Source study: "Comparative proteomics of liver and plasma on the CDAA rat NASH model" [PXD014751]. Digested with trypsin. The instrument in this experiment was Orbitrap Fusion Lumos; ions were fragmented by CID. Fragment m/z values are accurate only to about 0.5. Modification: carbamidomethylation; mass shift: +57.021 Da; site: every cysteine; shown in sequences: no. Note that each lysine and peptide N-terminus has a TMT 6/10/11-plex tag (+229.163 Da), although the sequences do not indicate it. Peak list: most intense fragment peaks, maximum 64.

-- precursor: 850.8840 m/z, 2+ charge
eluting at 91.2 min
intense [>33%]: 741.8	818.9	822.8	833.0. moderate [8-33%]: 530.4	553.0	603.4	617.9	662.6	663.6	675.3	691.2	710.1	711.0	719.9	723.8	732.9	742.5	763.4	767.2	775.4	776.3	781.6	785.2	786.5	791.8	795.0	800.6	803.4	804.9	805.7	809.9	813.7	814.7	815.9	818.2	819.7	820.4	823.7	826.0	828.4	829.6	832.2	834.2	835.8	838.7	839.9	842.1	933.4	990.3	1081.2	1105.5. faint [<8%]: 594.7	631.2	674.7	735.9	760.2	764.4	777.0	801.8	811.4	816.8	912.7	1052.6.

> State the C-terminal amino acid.
L/I = leucine or isoleucine.

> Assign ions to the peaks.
{"b2": 530.4, "b3": 631.2, "b6": 933.4, "b8": 1105.5, "b10^2": 691.2, "b11^2": 741.8, "y10-H2O": 1052.6, "b5-H2O": 828.4, "a3": 603.4, "prec-H2O^2": 842.1, "b5-H2O isotope": 829.6}

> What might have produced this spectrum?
{"YHTSQSGDEM[Oxidation]TSL": 0.99}

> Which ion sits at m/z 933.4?
You are looking at b6 at m/z 933.4, which corresponds to the first 6 residues (YHTSQS), charge 1+.

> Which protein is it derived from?
Heat shock protein HSP 90-beta (Hsp90ab1, P34058), residues 457 to 469; number of other genes with the same peptide: 1.